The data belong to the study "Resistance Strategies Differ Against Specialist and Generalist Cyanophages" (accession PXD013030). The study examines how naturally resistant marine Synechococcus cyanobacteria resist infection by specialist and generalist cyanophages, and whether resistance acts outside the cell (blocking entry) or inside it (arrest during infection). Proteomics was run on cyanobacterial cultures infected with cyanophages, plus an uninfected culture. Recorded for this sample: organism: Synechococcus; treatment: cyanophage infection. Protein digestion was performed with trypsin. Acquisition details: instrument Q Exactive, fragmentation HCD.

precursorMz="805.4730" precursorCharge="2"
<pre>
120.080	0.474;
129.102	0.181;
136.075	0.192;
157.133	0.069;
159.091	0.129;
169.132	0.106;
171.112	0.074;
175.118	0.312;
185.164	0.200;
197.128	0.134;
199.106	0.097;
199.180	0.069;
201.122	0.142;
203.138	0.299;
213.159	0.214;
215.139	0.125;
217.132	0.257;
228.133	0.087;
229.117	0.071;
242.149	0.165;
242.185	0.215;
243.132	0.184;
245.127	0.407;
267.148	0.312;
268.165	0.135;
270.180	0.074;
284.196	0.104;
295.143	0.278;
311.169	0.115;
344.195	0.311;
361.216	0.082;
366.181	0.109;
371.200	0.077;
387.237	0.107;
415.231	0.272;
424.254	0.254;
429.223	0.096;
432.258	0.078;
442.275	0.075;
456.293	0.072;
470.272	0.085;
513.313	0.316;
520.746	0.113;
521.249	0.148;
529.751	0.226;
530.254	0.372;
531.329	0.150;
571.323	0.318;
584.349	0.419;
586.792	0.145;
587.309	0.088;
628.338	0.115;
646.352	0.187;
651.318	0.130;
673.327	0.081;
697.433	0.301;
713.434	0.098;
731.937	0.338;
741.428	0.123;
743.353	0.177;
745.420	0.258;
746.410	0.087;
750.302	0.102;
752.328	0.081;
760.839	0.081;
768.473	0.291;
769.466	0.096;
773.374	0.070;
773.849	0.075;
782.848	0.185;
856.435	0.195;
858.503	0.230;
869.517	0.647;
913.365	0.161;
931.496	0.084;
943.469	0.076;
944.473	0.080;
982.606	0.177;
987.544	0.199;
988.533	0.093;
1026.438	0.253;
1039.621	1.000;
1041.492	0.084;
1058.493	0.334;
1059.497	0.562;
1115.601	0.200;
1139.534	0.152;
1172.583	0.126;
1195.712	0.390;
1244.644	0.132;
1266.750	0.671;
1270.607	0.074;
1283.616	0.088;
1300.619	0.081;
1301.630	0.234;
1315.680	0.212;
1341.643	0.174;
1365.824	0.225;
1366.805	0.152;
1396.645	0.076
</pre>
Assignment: FPVAK[Formyl]GLTAIAGPLAR
Confidence in the match: 0.90
Calculated mass: 1608.9352 Da | Precursor mass error: -2.3 ppm | Explained intensity: 43% | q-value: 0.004 | Measured neutral mass: 1608.931 Da
Fragment annotation: imm. F = 120.080 | y(1) = 175.118 | a(2) = 217.132 | int. IAG = 242.149 | b(2) = 245.127 | int. PVA = 268.165 | b(3) = 344.195 | a(4) = 387.237 | b(4) = 415.231 | int. PVAK[Formyl] = 424.254 | y(4) = 456.293 | y(5) = 513.313 | b(5) = 571.323 | y(6) = 584.349 | b(6) = 628.338 | y(7) = 697.433 | a(7) = 713.434 | y(15)²⁺ = 731.937 | b(7) = 741.428 | y(8) = 768.473 | y(9) = 869.517 | y(10) = 982.606 | y(11) = 1039.621 | y(12) = 1195.712 | y(13) = 1266.750 | y(14) = 1365.824